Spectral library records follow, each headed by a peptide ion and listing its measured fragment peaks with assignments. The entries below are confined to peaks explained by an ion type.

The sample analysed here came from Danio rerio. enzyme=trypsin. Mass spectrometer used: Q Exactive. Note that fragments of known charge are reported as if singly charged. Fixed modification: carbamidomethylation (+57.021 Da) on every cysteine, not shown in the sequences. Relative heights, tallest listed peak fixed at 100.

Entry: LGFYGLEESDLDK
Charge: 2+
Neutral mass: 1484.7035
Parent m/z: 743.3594
| mass/charge | Int. % | annotation |
| ---: | ---: | ---: |
| 102.055 | 3 | immonium E |
| 120.081 | 100 | immonium F |
| 129.102 | 10 | y1-18 |
| 130.087 | 6 | y1-17 |
| 136.076 | 34 | immonium Y |
| 143.118 | 5 | a2 |
| 147.113 | 12 | y1 |
| 171.113 | 13 | b2 |
| 189.087 | 3 | int(ES-28) |
| 215.139 | 5 | int(LE-28) |
| 217.081 | 3 | int(ES) |
| 221.092 | 2 | int(YG) |
| 243.133 | 3 | int(LE) |
| 262.140 | 6 | y2 |
| 283.144 | 13 | int(FY-28) |
| 311.139 | 2 | int(FY) |
| 318.181 | 19 | b3 |
| 368.160 | 4 | int(GFY) |
| 375.226 | 7 | y3 |
| 490.250 | 4 | y4 |
| 577.284 | 9 | y5 |
| 706.324 | 10 | y6 |
| 817.354 | 3 | y7-18 |
| 835.365 | 18 | y7 |
| 948.452 | 12 | y8 |
| 1005.472 | 58 | y9 |
| 1168.534 | 25 | y10 |
| 1372.622 | 12 | y12 |
Probability: 0.99